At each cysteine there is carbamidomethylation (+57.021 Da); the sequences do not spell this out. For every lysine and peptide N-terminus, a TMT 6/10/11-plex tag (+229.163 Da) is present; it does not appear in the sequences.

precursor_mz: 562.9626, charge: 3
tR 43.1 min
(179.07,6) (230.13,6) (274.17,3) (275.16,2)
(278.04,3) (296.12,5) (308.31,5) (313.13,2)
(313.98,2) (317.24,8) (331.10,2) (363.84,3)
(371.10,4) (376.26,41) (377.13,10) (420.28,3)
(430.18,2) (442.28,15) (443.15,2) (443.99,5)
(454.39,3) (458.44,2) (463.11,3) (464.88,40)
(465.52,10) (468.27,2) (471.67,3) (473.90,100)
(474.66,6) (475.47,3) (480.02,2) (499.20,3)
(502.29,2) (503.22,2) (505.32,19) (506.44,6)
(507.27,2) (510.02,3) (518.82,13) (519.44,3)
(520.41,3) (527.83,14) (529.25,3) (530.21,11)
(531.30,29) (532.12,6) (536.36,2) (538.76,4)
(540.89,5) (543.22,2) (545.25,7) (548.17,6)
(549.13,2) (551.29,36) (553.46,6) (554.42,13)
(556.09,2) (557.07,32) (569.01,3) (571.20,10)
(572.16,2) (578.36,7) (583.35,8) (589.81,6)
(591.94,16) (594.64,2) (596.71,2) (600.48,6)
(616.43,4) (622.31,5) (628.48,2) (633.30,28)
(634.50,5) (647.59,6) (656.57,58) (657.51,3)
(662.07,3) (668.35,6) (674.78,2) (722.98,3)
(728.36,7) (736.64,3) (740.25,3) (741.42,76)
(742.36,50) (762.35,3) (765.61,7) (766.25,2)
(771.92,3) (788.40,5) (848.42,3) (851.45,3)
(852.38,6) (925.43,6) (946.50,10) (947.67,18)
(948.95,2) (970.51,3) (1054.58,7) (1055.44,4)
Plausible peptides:
* YNAYPSEQEK - 99%
Monoisotopic mass: 1685.8666 Da
Mass error: -0.4 ppm
Precursor neutral mass: 1685.866 Da
Order not shown by the fragments: Y1-A3, P5-S6
Peak annotations: y(1) (376.26), y(2) (505.32), y(3) (633.30), y(4) (762.35), y(6) (946.50), y(6)++ (473.90), b(3) (578.36), b(4) (741.42), b(6) (925.43), b(7) (1054.58), b(7)++ (527.83), b(8)++ (591.94), b(9)++ (656.57), y(6)-H2O++ (464.88), b(7)-H2O++ (518.82), prec-H2O+++ (557.07), y(1) isotope (377.13), y(2) isotope (506.44), y(3) isotope (634.50), b(7) isotope (1055.44)

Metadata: The sample analysed here came from Homo sapiens. Sample conditions: fraction: 18. The protein sample was treated with trypsin for digestion. Fragmentation by CID; spectra measured on Orbitrap Fusion Lumos. MS2 resolution: low (0.5 m/z tolerance).